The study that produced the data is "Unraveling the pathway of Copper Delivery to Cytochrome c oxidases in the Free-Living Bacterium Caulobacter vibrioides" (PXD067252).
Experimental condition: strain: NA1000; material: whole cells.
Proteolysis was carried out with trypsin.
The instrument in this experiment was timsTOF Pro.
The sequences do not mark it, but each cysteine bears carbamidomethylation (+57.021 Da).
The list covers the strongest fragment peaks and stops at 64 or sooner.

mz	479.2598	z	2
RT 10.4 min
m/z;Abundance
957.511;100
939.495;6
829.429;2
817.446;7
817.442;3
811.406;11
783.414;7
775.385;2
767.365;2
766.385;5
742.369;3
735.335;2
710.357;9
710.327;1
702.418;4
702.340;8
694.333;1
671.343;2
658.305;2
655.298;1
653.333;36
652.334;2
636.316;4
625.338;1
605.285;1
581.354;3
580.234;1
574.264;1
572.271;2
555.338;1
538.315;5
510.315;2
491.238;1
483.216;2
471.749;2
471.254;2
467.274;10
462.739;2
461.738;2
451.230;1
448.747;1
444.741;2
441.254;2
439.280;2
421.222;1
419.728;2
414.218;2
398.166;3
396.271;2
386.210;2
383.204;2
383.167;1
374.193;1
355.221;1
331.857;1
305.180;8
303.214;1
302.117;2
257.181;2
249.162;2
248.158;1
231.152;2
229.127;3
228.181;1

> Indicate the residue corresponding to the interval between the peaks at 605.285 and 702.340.
A difference of 97.055 is observed; it matches proline (P), residue mass 97.053.

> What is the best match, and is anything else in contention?
RVPNADGTK
Chance of being right: 0.99

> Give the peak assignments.
a2 (228.181); y2 (248.158); y3 (305.180); int PNAD (398.166); b4 (467.274); y5 (491.238); a5 (510.315); b5 (538.315); y6 (605.285); a6 (625.338); b6-NH3 (636.316); b6 (653.333); y7 (702.340); b7 (710.357); y8-H2O (783.414); b8 (811.406); parent (957.511)

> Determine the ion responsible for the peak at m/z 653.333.
For m/z 653.333, the assignment is b6: the first 6 residues (RVPNAD), charge 1+.

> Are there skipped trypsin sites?
1 in total, after R1.

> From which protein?
Acetylornithine deacetylase (CCNA_03746, A0A0H3CFT4), residues 50 to 58.